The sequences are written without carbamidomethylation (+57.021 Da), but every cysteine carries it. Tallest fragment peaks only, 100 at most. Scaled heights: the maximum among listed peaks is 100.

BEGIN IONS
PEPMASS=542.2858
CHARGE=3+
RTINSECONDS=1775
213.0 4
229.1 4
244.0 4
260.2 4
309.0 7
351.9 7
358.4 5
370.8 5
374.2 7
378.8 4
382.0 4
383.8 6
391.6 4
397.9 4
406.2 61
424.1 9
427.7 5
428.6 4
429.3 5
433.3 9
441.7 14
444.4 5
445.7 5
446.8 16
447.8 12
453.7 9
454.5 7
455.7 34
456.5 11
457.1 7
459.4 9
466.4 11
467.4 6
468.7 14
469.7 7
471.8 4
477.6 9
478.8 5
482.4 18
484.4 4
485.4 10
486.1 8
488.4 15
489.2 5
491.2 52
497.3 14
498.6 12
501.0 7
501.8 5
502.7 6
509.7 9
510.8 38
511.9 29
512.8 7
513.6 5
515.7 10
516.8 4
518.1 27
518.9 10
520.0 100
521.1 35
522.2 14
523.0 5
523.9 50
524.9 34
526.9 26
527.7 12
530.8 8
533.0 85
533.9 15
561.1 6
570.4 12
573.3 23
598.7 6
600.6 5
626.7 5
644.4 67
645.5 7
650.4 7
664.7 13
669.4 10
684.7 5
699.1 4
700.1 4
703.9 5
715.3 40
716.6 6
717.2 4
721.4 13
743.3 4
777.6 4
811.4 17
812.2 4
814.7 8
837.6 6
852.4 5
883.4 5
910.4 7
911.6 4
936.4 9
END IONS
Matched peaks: {"260.2": "y2 +LK", "573.3": "y5 +SLI", "644.4": "y6 +A", "715.3": "y7 +A", "811.4": "b7", "406.2": "b7^2", "910.4": "b8 +V", "455.7": "b8^2", "491.2": "b9^2 +A", "526.9": "b10^2 +A", "570.4": "b11^2 +S", "446.8": "b8-18^2", "645.5": "y6 isotope", "812.2": "b7 isotope"}
Leading candidate: M(ox)AEHNPDVAASLILK
ID confidence: very strong, 99%
Modifications: oxidation on M1; Formula: C70H117N19O23S; Monoisotopic mass: 1623.8290 Da; Share of listed intensity explained: 28%; Bonds covered: 6 of 14; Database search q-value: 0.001; Observed mass: 1623.836 Da; Order taken from the database: M1-D7, L14-K15

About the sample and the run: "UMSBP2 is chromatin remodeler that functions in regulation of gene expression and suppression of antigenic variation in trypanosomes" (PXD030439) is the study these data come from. Sample source (organism): Trypanosoma brucei. Recorded for this sample: material: cell lysate; treatment: affinity pull-down with TbUMSBP2 bait; extract: high-salt eluate, SDS-PAGE gel band, tryptic digest. The peptides result from digestion with trypsin. Acquisition: CID on LTQ Orbitrap. MS2 resolution: low (0.5 m/z tolerance).